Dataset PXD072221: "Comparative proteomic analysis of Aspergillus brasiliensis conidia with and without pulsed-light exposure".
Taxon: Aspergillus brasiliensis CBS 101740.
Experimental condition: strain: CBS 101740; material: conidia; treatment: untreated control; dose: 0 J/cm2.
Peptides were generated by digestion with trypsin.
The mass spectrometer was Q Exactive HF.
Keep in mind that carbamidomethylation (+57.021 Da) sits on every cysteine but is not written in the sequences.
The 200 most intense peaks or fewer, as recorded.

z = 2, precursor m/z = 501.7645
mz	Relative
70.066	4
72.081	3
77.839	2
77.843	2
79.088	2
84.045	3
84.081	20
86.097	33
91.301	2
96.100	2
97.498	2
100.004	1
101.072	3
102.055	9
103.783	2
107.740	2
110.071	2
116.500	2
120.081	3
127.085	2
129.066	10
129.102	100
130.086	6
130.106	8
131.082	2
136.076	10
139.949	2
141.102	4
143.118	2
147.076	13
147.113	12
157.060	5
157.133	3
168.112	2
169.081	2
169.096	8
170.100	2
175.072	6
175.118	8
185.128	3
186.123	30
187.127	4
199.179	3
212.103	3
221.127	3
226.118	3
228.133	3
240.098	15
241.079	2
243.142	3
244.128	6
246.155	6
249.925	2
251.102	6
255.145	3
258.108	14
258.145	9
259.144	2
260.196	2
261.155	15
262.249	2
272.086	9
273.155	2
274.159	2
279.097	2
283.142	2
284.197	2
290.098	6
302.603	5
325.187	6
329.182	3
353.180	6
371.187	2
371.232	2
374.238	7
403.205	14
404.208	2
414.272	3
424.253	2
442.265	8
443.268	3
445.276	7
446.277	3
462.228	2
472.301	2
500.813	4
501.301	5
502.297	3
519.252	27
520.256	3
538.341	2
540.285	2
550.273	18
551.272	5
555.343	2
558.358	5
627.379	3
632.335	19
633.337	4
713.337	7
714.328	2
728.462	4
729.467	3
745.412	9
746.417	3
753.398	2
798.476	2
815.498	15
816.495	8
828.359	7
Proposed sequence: EQILGSEAR (0.99)
Modified residues: none | Chemical formula: C41H71N13O16 | Theoretical neutral mass: 1001.5142 Da | Mass error: +0.3 ppm | Intensity explained: 25% | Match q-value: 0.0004 | From protein: Mannosyl-oligosaccharide glucosidase (ASPBRDRAFT_131651, A0A1L9UC48) | Location: 457-465 | Observed mass: 1001.514 Da | Order not fixed by the main ion series: E1-Q2, S6-E7
Assignments: 86.10 [imm. L/I], 519.25 [y5], 632.34 [y6], 240.10 [b2-H2O], 258.11 [b2], 745.41 [y7], 258.15 [internal LGS], 102.06 [a1], 175.12 [y1], 246.16 [y2], 353.18 [b3-H2O], 633.34 [y6 M+1], 84.05 [imm. E-H2O], 520.26 [y5 M+1], 746.42 [y7 M+1], 101.07 [imm. Q], 371.19 [b3], 241.08 [b2-NH3], 462.23 [y4], 284.20 [internal ILG]
Further peaks fit a co-eluting peptide: GKSGLLALNK/2 at m/z 500.81, with 147.11 [y1], 186.12 [b2], 261.16 [y2], 273.16 [b3], 374.24 [y3], 445.28 [y4], 558.36 [y5], 627.38 [b7], 728.46 [y7], 815.50 [y8]